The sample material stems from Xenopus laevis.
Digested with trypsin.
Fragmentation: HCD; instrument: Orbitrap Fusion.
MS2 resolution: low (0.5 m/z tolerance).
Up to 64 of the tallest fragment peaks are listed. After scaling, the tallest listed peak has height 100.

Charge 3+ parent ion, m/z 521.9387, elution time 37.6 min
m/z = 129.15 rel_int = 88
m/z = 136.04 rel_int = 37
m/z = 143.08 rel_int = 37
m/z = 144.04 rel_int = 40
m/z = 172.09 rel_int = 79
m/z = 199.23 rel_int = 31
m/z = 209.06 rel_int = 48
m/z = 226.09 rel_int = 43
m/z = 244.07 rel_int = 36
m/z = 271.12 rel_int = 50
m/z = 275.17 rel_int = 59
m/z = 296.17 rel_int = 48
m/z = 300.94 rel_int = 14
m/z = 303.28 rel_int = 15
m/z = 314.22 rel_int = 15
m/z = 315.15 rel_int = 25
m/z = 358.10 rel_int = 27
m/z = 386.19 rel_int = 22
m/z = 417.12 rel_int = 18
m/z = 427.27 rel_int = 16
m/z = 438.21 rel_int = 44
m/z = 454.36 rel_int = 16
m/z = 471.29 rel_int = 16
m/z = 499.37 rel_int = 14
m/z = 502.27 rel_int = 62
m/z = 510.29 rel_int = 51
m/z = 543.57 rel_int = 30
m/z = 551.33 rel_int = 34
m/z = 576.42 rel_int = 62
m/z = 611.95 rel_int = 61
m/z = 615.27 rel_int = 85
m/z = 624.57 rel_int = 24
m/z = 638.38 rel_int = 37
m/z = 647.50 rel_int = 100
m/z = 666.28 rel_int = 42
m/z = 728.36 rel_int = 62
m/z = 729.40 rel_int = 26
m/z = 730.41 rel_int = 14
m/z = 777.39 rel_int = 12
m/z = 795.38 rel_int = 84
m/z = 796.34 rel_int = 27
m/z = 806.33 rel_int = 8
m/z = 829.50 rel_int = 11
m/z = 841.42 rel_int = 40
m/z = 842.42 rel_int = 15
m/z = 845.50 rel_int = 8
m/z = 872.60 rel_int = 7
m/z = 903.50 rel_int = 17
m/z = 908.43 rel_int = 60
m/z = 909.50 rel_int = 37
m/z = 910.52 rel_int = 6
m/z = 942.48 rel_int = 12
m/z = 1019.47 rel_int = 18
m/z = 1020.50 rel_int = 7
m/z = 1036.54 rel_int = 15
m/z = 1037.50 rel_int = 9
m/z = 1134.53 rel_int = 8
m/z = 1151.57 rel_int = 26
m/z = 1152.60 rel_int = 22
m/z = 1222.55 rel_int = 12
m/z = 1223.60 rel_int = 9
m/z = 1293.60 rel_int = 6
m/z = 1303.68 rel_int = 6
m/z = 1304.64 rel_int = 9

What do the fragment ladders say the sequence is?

Precursor at m/z 521.9387 and 3+, hence neutral mass 1562.794 Da.

y series | from C-terminus | start H2O + H+ (19.018):
y2 275.17: +256.15 = perhaps K/Q + K/Q
y3 438.21: +163.04 = Y
y4 551.33: +113.12 = L/I
y5 666.28: +114.95 = D
y6 795.38: +129.10 = E
y7 908.43: +113.05 = L/I
y8 1036.54: +128.11 = K/Q
y9 1151.57: +115.03 = D
y10 1222.55: +70.98 = A
y11 1293.60: +71.05 = A
Subtracting the last y ion from MH+: 270.20 = perhaps N + R (order unknown)

b fragments, read from the N-terminus, starting with one proton (1.007):
b2 172.09: +171.08 = perhaps G + N (order unknown)
b3 271.12: +99.03 = V

Reading, N- to C-terminus: [171.08 Da]VAAD(K/Q)LEDLY[256.15 Da] (unresolved stretches are given as masses). L is written for L/I.

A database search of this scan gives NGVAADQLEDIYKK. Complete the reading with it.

- NG: calculated 171.064, observed 171.08
- KK: calculated 256.190, observed 256.15
Total: 1562.794 Da calculated, 1562.794 Da from the precursor.

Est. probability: 99%
Annotated peaks:
m/z 129.15: y1-H2O
m/z 136.04: imm. Y
m/z 144.04: a2
m/z 172.09: b2
m/z 271.12: b3
m/z 275.17: y2
m/z 314.22: a4
m/z 438.21: y3
m/z 551.33: y4
m/z 576.42: y9++
m/z 611.95: y10++
m/z 647.50: y11++
m/z 666.28: y5
m/z 777.39: y6-H2O
m/z 795.38: y6
m/z 796.34: y6 iso1
m/z 908.43: y7
m/z 909.50: y7 iso1
m/z 1019.47: y8-NH3
m/z 1020.50: y8-NH3 iso1
m/z 1036.54: y8
m/z 1037.50: y8 iso1
m/z 1134.53: y9-NH3
m/z 1151.57: y9
m/z 1152.60: y9 iso1
m/z 1222.55: y10
m/z 1223.60: y10 iso1
m/z 1293.60: y11